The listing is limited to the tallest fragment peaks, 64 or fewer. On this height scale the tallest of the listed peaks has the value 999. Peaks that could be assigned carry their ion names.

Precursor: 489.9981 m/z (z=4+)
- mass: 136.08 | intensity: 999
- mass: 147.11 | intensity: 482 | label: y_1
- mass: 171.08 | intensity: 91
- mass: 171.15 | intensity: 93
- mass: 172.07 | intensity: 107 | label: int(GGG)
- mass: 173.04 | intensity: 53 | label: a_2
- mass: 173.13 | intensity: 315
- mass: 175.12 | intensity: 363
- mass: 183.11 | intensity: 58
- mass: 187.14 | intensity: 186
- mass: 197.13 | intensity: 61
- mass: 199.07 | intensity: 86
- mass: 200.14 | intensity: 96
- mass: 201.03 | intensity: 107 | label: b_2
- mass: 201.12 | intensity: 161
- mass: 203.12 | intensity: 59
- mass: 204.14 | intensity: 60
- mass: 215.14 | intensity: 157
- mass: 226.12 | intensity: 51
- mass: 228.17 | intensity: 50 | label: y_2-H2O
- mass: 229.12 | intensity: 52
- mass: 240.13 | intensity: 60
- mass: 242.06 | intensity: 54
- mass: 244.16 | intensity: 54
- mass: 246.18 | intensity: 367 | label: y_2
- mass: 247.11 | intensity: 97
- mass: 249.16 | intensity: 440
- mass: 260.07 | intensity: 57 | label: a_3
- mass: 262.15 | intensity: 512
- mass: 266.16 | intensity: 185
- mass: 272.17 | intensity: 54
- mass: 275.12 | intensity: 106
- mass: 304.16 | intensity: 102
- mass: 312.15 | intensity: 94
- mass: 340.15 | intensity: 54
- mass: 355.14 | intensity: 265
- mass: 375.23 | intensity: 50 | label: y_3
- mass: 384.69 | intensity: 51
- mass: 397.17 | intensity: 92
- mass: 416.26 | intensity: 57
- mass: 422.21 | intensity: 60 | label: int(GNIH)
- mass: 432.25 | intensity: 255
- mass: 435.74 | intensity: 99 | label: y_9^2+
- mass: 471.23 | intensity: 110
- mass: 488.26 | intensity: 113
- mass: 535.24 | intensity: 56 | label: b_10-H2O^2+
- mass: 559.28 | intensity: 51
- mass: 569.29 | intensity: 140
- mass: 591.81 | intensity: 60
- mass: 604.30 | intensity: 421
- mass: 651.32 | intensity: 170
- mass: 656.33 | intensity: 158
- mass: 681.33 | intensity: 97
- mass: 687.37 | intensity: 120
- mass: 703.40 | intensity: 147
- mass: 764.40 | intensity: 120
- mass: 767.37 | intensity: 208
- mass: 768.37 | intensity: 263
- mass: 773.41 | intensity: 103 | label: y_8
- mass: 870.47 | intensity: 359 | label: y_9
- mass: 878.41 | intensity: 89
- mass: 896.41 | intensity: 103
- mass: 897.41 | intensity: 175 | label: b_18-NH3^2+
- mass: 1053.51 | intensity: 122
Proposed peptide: C(+39.99)GSLGNIHHKPGGGQVEVK
Posterior probability: 40%

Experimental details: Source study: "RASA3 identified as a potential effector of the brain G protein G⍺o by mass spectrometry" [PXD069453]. Taxonomy: Mus musculus. The sample: material: whole brain lysate immunoprecipitate; treatment: anti-Gαo IP, GDP; dose: 100 µM nucleotide; extract: gel plug in-gel tryptic digest. The peptides come from proteins digested with trypsin. Spectra from Q Exactive Plus, fragmentation method HCD.